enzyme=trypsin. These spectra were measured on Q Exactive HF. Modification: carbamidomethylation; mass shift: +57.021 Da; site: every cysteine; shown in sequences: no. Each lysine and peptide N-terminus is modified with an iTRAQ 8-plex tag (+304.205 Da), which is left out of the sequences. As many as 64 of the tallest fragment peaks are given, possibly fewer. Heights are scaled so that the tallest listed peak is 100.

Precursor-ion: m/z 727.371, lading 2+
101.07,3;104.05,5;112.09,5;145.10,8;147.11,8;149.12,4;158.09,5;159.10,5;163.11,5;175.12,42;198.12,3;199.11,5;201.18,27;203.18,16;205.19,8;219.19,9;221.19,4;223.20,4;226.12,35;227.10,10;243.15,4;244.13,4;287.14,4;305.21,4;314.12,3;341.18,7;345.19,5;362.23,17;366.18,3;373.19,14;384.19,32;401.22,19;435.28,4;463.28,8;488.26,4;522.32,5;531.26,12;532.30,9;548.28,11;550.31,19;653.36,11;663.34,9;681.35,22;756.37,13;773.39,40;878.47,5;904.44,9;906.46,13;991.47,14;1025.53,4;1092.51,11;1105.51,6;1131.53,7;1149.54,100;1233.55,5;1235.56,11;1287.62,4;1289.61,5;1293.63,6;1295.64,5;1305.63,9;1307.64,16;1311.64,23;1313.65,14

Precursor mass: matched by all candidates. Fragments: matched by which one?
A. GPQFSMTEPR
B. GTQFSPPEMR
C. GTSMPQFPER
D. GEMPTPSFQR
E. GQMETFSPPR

Answer: C
The number of matched b and y ions is 4 for A, 5 for B, 12 for C, 3 for D and 3 for E.

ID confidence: very strong, 99%
Explained peaks: 175.12 y1, 401.22 y3, 548.28 y4, 773.39 y6, 904.44 y7, 991.47 y8, 1092.51 y9, 362.23 b1, 463.28 b2, 550.31 b3, 681.35 b4, 906.46 b6, 158.09 y1-NH3, 287.14 y2-NH3, 384.19 y3-NH3, 531.26 y4-NH3, 756.37 y6-NH3, 532.30 b3-H2O, 663.34 b4-H2O, 435.28 a2, 522.32 a3, 653.36 a4, 878.47 a6, 198.12 int. PQ-CO, 199.11 int. PE-CO, 226.12 int. PQ, 227.10 int. PE, 373.19 int. PQF, 101.07 Imm-Q, 104.05 Imm-M, 112.09 Imm-R-NH3, 305.21 tag ion